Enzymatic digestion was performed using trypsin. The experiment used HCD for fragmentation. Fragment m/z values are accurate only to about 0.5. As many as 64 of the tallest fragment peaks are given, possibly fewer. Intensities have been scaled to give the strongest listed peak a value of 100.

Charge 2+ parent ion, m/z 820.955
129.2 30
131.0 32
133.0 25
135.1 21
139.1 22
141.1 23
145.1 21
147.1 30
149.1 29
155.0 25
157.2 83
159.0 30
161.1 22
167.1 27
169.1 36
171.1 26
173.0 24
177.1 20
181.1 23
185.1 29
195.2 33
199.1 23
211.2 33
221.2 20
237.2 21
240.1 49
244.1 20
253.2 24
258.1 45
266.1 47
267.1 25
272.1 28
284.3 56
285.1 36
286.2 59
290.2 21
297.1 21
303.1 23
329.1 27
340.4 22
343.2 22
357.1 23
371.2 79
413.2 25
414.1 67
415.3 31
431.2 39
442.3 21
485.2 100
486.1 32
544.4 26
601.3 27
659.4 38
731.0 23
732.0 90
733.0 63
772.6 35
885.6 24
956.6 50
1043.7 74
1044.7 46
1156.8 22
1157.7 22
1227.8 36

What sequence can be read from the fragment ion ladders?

Precursor at m/z 820.955 and 2+, hence neutral mass 1639.895 Da.

With water plus a proton (19.018) as the starting point, the y ladder from the C-terminus reads:
y1 147.1: +128.1 = K/Q
y2 284.3: +137.2 = H
y3 431.2: +146.9 = F
y4 544.4: +113.2 = L/I
y5 659.4: +115.0 = D
y6 772.6: +113.2 = L/I
y7 885.6: +113.0 = L/I
y8 956.6: +71.0 = A
y9 1043.7: +87.1 = S
y10 1156.8: +113.1 = L/I
y11 1227.8: +71.0 = A
From the last y ion up to MH+: 413.1 = a gap of unknown composition

b series, read from the N-terminus, starting from a proton (1.007):
b 157.2: +156.2 = a gap that may be R, or G + V (this step gives no order)
b 286.2: +129.0 = E
b 414.1: +127.9 = K/Q
b 485.2: +71.1 = A

That gives [156.2]E(K/Q)ALSALLDLFH(K/Q); these steps do not settle the rest. L stands for leucine or isoleucine, which have the same mass.

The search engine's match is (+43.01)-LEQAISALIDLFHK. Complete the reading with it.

156.2: (+43.01)-L, 156.090 by calculation
Total: 1639.893 Da calculated, 1639.895 Da from the precursor.

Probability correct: 90%
What each peak is: 147.1 y1 +K, 284.3 y2 +H, 431.2 y3 +F, 544.4 y4 +L, 659.4 y5 +D, 772.6 y6 +I, 885.6 y7 +L, 956.6 y8 +A, 1043.7 y9 +S, 1156.8 y10 +I, 1227.8 y11 +A, 157.2 b1 +(+43.01)-L, 286.2 b2 +E, 414.1 b3 +Q, 485.2 b4 +A, 413.2 y3-H2O, 129.2 a1, 258.1 a2, 486.1 b4 13C, 1044.7 y9 13C